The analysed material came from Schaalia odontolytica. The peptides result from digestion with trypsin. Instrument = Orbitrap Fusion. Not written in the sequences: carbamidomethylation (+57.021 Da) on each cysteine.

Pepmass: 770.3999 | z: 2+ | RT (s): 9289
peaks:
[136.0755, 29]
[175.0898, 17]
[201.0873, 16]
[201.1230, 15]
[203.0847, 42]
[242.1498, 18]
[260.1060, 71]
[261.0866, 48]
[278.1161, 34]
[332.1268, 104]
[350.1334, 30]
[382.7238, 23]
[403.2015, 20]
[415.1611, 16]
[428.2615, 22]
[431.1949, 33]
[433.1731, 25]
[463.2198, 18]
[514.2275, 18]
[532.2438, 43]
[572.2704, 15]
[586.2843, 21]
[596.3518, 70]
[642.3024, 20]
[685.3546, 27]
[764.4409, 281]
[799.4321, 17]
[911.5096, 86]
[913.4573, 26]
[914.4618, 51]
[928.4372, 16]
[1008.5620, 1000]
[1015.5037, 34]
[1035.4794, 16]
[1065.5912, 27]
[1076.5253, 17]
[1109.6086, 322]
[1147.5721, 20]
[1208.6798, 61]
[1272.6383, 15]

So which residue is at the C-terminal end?
Arginine, R.

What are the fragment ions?
428.26 [y4]; 596.35 [y6 +PA]; 764.44 [y8 +PA]; 382.72 [y8++]; 911.51 [y9 +F]; 1008.56 [y10 +P]; 1109.61 [y11 +T]; 1208.68 [y12 +V]; 203.08 [b2 +MA]; 332.13 [b3 +E]; 431.19 [b4 +V]; 532.24 [b5 +T]; 514.23 [b5-H2O]; 175.09 [a2]; 403.20 [a4]; 201.09 [internal-AE]; 201.12 [internal-VT]

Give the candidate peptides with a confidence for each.
MAEVTPFPAPAPVGR
Probability: 0.99
Competing matches: none found

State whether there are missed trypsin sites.
Missed sites: 0.

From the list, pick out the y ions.
y4, y6, y8, y9, y10, y11 and y12.

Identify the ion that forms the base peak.
Ion: y10. m/z: 1008.5620. Corresponds to the last 10 residues (PFPAPAPVGR), charge 1+.